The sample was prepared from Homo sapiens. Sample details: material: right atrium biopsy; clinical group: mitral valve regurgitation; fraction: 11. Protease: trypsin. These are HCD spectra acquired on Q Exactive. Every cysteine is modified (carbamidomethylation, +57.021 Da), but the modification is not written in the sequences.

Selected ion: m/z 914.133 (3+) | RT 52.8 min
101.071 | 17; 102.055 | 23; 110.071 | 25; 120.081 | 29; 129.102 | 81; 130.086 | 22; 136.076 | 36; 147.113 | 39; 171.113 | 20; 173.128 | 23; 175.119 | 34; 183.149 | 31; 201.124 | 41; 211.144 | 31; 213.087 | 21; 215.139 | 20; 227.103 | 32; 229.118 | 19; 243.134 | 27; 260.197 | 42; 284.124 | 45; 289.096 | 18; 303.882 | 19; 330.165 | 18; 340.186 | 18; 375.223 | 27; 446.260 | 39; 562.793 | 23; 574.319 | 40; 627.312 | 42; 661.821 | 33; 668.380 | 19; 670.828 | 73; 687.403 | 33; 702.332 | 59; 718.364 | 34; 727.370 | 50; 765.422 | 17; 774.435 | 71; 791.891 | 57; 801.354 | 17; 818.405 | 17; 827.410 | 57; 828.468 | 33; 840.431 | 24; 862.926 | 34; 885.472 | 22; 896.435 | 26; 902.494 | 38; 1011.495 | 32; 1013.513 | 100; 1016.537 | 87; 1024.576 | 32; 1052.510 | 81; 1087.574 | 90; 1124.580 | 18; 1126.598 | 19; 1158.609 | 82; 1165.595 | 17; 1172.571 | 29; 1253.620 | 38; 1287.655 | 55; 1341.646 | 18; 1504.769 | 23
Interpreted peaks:
* 147.113 = y(1) +K
* 260.197 = y(2) +L
* 375.223 = y(3) +D
* 446.260 = y(4) +A
* 574.319 = y(5) +Q
* 687.403 = y(6) +L
* 774.435 = y(7) +S
* 902.494 = y(8) +Q
* 1016.537 = y(9) +N
* 1087.574 = y(10) +A
* 1158.609 = y(11) +A
* 1287.655 = y(12) +E
* 129.102 = b(2)^2 +KK
* 765.422 = b(6)
* 1011.495 = b(8) +MD
* 1124.580 = b(9) +L
* 562.793 = b(9)^2
* 1253.620 = b(10) +E
* 627.312 = b(10)^2
* 670.828 = b(11)^2 +S
* 727.370 = b(12)^2 +L
* 791.891 = b(13)^2 +E
* 827.410 = b(14)^2 +A
* 862.926 = b(15)^2 +A
* 130.086 = y(1)-NH3
* 885.472 = y(8)-NH3
* 661.821 = b(11)-H2O^2
* 718.364 = b(12)-H2O^2
* 818.405 = b(14)-H2O^2
* 173.128 = int SL-CO
* 201.124 = int SL
* 215.139 = int EL-CO
* 229.118 = int DL
* 243.134 = int EL
* 330.165 = int LES
* 101.071 = Q immonium
* 102.055 = E immonium
* 110.071 = H immonium
Candidate peptides:
1. KKHELEMDLESLEAANQSLQADLK (99%)
Formula: C116H194N32O42S | Intensity explained: 64% | Cleavages seen: 18 of 23 | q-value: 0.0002 | Observed mass: 2739.377 Da | Order not fixed by the main ion series: H3-E6, M7-D8